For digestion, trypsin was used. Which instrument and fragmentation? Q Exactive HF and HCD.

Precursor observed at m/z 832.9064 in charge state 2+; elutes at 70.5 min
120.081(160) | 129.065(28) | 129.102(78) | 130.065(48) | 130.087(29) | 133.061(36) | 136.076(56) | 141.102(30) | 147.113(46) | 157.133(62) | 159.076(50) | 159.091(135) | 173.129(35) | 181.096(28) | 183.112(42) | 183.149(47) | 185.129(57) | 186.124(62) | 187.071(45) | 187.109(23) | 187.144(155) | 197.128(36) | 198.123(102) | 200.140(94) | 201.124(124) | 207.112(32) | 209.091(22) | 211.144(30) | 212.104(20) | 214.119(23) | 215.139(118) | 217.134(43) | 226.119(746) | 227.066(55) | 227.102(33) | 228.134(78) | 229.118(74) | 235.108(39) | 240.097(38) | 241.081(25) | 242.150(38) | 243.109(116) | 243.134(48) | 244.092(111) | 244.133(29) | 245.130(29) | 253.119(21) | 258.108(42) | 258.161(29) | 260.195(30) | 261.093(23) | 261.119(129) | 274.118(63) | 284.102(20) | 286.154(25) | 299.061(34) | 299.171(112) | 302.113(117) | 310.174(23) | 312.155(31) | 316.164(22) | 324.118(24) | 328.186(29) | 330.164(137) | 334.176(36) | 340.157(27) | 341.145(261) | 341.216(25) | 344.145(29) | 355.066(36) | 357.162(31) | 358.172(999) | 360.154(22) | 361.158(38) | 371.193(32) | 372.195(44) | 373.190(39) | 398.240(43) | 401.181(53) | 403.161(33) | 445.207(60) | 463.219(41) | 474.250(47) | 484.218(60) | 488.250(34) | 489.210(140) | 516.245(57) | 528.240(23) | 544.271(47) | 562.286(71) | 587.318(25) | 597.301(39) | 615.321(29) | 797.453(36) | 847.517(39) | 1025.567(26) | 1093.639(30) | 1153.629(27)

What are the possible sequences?
TIDWVSFVEVMPQN
Certainty: high, 99%

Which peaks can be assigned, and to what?
120.081 = F immonium | 133.061 = y1+ | 159.091 = W immonium | 187.144 = a2+ | 197.128 = b2-H2O+ | 215.139 = b2+ | 243.109 = y2-H2O+ | 244.092 = y2-NH3+ | 261.119 = y2+ | 310.174 = internal-VEV-H2O | 312.155 = b3-H2O+ | 316.164 = internal-VSF-H2O | 328.186 = internal-VEV | 330.164 = b3+ | 334.176 = internal-VSF | 341.145 = y3-NH3+ | 357.162 = internal-MPQ | 358.172 = y3+ | 401.181 = internal-DWV | 463.219 = internal-SFVE | 488.250 = a4+ | 489.210 = y4+ | 516.245 = b4+ | 597.301 = b5-H2O+

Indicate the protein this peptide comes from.
ATP synthase peripheral stalk subunit d, mitochondrial (Atp5pd, Q9DCX2), residues 10 to 23.

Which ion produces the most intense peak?
mz=358.172; ion=y3+; description=the last 3 residues (PQN), charge 1+

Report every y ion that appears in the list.
y1, y2, y3 and y4.

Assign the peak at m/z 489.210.
m/z 489.210 corresponds to y4+, i.e. the last 4 residues (MPQN), charge 1+.